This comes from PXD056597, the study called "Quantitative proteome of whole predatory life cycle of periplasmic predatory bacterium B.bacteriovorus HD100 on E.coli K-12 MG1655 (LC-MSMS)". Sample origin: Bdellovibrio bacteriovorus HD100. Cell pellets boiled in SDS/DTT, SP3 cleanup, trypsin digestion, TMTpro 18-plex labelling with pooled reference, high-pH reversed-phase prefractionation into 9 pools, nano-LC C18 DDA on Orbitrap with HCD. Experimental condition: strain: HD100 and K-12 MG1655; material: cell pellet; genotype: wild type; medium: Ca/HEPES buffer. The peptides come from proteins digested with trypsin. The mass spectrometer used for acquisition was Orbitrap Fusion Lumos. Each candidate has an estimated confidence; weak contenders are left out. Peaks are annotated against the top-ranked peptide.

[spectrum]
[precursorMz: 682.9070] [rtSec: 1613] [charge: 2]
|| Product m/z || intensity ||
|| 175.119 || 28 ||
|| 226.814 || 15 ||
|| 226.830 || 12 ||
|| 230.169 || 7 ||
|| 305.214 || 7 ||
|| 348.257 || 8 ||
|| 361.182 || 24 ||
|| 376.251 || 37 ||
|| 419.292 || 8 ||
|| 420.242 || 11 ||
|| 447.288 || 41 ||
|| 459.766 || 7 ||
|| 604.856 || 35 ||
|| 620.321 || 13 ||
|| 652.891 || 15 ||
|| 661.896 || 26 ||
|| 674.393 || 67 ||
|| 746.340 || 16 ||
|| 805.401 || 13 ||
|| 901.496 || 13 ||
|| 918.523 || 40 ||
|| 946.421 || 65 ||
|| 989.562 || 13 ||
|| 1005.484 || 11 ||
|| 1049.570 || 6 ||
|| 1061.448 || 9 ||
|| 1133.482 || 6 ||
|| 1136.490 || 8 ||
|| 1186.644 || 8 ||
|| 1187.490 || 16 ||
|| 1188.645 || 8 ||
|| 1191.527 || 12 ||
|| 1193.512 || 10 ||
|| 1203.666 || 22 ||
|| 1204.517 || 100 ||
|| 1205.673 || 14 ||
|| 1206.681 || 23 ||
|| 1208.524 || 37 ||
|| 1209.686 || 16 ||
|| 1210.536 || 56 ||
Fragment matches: 175.119 [y1+]; 305.214 [whole tag]; 348.257 [a1+]; 376.251 [b1+]; 419.292 [a2+]; 447.288 [b2+]; 459.766 [y8++]; 674.393 [precursor-NH3++]; 901.496 [y8-NH3+]; 918.523 [y8+]; 989.562 [y9+]
Candidate: [+304.2071]-AAPPPAQRPR (confidence 90%)
PTMs: a TMTpro tag on the N-terminus; Mass error: -1.1 ppm; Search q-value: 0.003; Protein's organism: Bdellovibrio bacteriovorus; Neutral mass: 1363.799 Da; Residues whose order the peaks leave open: P3-P9